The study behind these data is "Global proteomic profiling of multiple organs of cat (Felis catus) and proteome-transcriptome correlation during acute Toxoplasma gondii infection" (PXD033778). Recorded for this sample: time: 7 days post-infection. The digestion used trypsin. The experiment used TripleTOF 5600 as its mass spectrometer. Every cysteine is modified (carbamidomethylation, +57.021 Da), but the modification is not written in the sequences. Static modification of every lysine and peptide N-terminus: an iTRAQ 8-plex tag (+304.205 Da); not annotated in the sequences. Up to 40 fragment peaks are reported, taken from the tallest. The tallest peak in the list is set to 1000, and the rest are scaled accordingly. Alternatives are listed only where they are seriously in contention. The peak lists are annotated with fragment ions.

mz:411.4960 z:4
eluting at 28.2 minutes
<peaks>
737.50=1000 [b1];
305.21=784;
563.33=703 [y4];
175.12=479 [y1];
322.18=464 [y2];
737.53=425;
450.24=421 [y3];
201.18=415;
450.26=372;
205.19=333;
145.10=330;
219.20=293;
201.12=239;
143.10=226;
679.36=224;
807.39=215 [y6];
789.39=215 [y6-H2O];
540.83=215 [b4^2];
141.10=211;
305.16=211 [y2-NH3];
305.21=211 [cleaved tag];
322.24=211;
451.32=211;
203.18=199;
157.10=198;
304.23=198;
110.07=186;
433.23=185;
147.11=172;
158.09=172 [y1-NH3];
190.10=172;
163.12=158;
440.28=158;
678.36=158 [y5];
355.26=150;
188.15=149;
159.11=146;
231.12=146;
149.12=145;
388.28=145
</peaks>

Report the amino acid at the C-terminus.
Arginine (R)

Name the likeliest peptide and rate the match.
KVEDLQFR
Confidence: 99%

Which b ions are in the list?
b1 and b4.